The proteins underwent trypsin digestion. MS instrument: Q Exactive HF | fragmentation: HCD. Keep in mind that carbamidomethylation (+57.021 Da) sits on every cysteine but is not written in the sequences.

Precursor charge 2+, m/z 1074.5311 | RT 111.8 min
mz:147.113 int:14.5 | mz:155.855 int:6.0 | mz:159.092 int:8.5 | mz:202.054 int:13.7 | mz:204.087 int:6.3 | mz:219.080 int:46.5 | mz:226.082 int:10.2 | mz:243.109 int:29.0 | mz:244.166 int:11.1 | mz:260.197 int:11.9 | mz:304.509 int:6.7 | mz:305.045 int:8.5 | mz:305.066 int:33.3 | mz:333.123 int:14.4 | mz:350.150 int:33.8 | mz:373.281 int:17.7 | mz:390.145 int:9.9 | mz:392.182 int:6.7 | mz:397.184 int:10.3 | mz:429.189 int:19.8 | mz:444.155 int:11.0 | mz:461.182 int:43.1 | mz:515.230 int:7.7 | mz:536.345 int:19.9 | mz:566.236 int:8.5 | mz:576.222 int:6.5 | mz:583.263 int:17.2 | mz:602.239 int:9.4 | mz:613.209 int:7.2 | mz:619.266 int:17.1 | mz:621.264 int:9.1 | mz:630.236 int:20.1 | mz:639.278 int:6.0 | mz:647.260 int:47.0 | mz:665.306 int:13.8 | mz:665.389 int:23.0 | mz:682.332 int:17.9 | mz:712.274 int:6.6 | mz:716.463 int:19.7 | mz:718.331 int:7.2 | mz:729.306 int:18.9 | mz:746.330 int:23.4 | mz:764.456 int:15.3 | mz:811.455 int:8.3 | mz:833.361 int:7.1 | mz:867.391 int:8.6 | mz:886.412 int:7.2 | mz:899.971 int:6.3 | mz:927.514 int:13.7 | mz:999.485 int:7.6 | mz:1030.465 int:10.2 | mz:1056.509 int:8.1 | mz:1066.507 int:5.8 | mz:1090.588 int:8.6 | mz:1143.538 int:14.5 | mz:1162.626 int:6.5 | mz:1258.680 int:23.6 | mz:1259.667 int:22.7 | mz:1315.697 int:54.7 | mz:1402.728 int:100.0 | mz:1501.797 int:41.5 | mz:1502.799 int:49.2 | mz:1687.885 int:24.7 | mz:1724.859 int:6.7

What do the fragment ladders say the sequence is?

In neutral form, the 2+ precursor at m/z 1074.5311 has a mass of 2147.048 Da.

y ladder (C-terminus first), start = water + proton (19.018):
y1 147.113: +128.095 = K
y2 260.197: +113.084 = L/I
y3 373.281: +113.084 = L/I
y4 536.345: +163.064 = Y
y5 665.389: +129.044 = E
y6 764.456: +99.067 = V
y7 927.514: +163.058 = Y
y8 1090.588: +163.074 = Y
y10 1258.680: +168.092 = a gap consistent with A + P
y11 1315.697: +57.017 = G
y12 1402.728: +87.031 = S
y13 1501.797: +99.069 = V
y14 1687.885: +186.088 = W
Last y ion to whole peptide (MH+): 460.17 = a gap that this step does not resolve

The b-ion series, read from the N-terminus, with a start of 1.007 (one proton):
b2 219.080: +218.073 = a gap consistent with A + M(+15.99), or M + S
b3 333.123: +114.043 = N
b4 461.182: +128.059 = Q
b5 647.260: +186.078 = W
b6 746.330: +99.070 = V
b7 833.361: +87.031 = S

Together the steps give <gap 218.073>NQWVSG<gap 168.092>YYVEYLLK, with each open stretch written as its mass. I and L are not distinguished.

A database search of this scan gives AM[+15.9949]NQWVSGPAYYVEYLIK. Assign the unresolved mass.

218.073 Da is AM[+15.9949], whose residues add up to 218.073.
168.092 Da is PA, whose residues add up to 168.090.
The whole peptide comes to 2147.040 Da, against 2147.048 measured.

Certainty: 0.99
Annotated peaks:
- y1+, 147.11
- y2+, 260.20
- y3+, 373.28
- y4+, 536.35
- y5+, 665.39
- y6+, 764.46
- y7+, 927.51
- y8+, 1090.59
- y10+, 1258.68
- y11+, 1315.70
- y12+, 1402.73
- y13+, 1501.80
- y14+, 1687.89
- b2+, 219.08
- b3+, 333.12
- b4+, 461.18
- b5+, 647.26
- b6+, 746.33
- b7+, 833.36
- b4-CH4SO+, 397.18
- b4-NH3+, 444.16
- b5-CH4SO+, 583.26
- b5-NH3+, 630.24
- b6-CH4SO+, 682.33
- b6-NH3+, 729.31
- a5+, 619.27
- a6+, 718.33
- internal NQ, 243.11
- internal M[+15.9949]NQ, 390.15
- internal YVE, 392.18
- internal NQW, 429.19
- internal M[+15.9949]NQW, 576.22
- immonium W, 159.09
- y13+ iso1, 1502.80